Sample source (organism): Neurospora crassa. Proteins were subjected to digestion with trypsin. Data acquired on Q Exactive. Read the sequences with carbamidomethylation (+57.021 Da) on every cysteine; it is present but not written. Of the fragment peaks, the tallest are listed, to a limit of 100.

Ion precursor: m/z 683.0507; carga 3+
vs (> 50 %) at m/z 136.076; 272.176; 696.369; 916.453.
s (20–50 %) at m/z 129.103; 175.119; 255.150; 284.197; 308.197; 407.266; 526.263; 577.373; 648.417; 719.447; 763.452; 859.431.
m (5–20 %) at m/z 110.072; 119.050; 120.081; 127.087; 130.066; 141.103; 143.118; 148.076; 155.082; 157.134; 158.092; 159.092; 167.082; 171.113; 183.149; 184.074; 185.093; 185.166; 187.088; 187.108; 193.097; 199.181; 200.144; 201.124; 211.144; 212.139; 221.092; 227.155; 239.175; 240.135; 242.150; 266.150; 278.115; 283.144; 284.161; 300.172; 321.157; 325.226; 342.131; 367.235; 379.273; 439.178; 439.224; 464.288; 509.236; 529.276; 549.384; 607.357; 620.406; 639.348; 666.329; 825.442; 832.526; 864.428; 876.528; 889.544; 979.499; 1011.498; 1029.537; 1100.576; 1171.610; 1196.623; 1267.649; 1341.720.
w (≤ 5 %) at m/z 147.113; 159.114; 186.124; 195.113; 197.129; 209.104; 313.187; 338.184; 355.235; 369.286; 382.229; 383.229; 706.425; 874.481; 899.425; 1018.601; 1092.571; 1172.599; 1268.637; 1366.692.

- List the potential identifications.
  {"WLPPLVGIAAIGYGISTYR": 0.99}

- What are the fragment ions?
  136.076  imm(Y)
143.118  internal-GI-CO
158.092  y1-NH3
159.092  imm(W)
171.113  internal-GI
175.119  y1
183.149  internal-LP-CO
193.097  internal-GY-CO
195.113  internal-PP
201.124  internal-IS
211.144  internal-LP
221.092  internal-GY
242.150  internal-GIA
272.176  a2
278.115  internal-GYG
300.172  b2
308.197  internal-LPP
313.187  internal-GIAA
321.157  y2-NH3
338.184  y2
367.235  internal-PLVG
407.266  internal-PPLV
439.224  y3
464.288  internal-PPLVG
509.236  y4-NH3
526.263  y4
577.373  internal-PPLVGI
607.357  b5
639.348  y5
696.369  y6
706.425  b6
763.452  b7
859.431  y7
874.481  y17²⁺
876.528  b8
899.425  y8-NH3
916.453  y8
1018.601  b10
1029.537  y9
1100.576  y10
1171.610  y11
1341.720  y13

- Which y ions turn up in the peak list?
  y1, y2, y3, y4, y5, y6, y7, y8, y9, y10, y11, y13 and y17.